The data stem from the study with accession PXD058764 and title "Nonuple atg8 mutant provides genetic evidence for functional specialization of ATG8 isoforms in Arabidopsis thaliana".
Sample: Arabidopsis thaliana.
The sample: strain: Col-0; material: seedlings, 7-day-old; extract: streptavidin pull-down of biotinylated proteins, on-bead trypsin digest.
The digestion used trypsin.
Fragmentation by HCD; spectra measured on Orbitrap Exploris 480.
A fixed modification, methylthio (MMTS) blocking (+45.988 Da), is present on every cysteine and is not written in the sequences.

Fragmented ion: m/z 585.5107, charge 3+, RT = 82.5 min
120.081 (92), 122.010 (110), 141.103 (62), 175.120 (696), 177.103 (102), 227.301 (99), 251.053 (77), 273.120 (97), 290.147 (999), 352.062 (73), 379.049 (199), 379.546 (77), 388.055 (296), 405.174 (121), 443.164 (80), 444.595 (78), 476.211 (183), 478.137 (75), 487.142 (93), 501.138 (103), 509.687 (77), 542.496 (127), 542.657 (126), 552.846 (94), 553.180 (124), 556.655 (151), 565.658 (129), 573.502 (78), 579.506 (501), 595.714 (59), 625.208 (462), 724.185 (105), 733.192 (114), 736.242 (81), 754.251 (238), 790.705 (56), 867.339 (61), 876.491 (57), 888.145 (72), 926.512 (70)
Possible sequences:
* ECCHGDLLECADDR, carrying a potassium ion in place of a proton (+37.956 Da) at an undetermined site - 0.90
Peak labels:
175.120: y1
290.147: y2
405.174: y3
476.211: y4
625.208: y5
754.251: y6
867.339: y7
595.714: y10^2
443.164: y11^3
542.496: y13^3
388.055: b6^2
444.595: b7^2
501.138: b8^2
565.658: b9^2
733.192: b12^2
790.705: b13^2
273.120: y2-NH3
736.242: y6-H2O
379.049: b6-H2O^2
556.655: b9-H2O^2
724.185: b12-H2O^2
251.053: a2
579.506: prec-H2O^3